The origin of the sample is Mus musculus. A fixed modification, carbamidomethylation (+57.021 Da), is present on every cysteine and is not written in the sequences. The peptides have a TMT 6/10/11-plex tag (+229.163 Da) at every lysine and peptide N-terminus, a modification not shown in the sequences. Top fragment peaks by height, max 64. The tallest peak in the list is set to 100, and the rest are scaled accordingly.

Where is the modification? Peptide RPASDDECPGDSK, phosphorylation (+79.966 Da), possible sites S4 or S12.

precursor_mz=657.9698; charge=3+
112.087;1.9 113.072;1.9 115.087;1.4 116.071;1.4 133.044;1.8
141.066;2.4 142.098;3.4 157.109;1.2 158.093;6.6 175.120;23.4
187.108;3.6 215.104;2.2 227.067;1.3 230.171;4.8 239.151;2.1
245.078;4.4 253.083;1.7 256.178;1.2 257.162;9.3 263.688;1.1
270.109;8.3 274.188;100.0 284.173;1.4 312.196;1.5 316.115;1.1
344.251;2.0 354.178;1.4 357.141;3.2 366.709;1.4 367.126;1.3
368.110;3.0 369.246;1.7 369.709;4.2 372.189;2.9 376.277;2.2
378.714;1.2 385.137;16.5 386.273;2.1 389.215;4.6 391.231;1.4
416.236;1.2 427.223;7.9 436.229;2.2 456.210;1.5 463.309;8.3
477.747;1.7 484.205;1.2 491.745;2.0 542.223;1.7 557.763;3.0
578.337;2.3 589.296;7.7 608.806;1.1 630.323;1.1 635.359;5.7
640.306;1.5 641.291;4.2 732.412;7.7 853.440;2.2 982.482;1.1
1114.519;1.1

The modification is located at S4, i.e. RPAS[Phospho]DDECPGDSK. S4 fits y2 at 463.309, y4 at 635.359 and y5 at 732.412; the alternative, S12, fails to.

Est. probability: 0.99
Assignments: 112.087: R-17 immonium | 133.044: C(cam) immonium | 230.171: tag ion | 312.196: b4-98^2+ | 366.709: y5^2+ | 369.709: b5-98^2+ | 376.277: y1 | 386.273: b1 | 427.223: b6-98^2+ | 463.309: y2 | 491.745: b7-98^2+ | 578.337: y3 | 635.359: y4 | 732.412: y5 | 853.440: b6-98 | 982.482: b7-98